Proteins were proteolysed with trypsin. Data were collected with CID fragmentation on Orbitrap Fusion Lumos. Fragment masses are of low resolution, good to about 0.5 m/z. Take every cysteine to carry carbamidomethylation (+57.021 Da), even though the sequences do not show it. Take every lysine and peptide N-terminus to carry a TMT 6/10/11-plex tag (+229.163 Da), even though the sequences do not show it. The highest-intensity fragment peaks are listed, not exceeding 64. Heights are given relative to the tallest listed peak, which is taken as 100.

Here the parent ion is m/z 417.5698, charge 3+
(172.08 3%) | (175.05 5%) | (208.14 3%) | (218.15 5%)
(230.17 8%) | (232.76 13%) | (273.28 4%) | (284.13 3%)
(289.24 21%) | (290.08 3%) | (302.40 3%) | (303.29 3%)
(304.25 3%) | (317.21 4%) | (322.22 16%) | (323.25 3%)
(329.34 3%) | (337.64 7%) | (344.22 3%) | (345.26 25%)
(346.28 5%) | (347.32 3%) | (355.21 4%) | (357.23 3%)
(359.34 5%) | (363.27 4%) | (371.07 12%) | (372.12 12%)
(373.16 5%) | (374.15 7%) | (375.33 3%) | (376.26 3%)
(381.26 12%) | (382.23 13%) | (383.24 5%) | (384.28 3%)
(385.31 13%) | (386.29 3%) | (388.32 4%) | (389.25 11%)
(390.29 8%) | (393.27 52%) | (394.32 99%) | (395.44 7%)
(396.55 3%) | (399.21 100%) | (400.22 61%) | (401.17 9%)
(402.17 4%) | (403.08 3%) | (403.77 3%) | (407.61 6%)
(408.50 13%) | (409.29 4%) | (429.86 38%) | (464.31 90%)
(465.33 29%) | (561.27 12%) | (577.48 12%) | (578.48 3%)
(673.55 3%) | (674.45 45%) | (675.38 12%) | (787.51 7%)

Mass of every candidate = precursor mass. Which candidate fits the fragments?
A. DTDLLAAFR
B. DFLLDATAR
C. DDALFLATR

Select A (DTDLLAAFR).

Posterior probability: 99%
Peak identities:
y4 2+	232.76
y5 2+	289.24
y2-H2O	304.25
a1	317.21
y2	322.22
b1	345.26
y3-NH3	376.26
b5-H2O 2+	385.31
y3	393.27
b5 2+	394.32
b6 2+	429.86
y4	464.31
b3	561.27
y5	577.48
y5 isotope	578.48
b4	674.45
b4 isotope	675.38
b5	787.51